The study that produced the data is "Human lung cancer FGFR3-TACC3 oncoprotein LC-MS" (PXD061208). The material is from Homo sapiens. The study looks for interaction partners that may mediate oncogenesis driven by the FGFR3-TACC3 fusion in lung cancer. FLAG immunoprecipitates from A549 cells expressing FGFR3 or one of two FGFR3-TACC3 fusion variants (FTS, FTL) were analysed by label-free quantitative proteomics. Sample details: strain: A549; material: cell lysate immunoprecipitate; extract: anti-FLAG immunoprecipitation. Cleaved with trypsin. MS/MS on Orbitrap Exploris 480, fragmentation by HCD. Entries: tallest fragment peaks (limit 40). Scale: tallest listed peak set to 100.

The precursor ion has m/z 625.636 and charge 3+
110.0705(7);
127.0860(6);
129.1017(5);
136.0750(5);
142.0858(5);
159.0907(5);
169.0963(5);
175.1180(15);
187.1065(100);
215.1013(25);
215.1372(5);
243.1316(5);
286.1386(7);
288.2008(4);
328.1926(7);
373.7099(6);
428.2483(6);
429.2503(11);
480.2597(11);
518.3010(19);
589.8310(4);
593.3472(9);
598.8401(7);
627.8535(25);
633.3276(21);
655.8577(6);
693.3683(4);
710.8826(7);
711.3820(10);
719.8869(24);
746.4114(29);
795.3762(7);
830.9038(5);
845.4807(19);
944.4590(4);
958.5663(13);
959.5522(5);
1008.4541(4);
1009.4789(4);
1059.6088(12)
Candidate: DVAC(+47.98)GANHTLVLDSQKR
Conf.: good, 90%
Taxon: Homo sapiens; Measured neutral mass: 1873.886 Da
Annotated peaks: 175.1180 y1 | 518.3010 y4 | 633.3276 y5 | 746.4114 y6 | 373.7099 y6++ | 845.4807 y7 | 958.5663 y8 | 1059.6088 y9 | 598.8401 y10++ | 655.8577 y11++ | 719.8869 y13++ | 795.3762 y14++ | 830.9038 y15++ | 215.1013 b2 | 286.1386 b3 | 589.8310 y10-H2O++ | 710.8826 y13-H2O++ | 711.3820 y13-NH3++ | 187.1065 a2 | 215.1372 TL internal | 110.0705 imm. H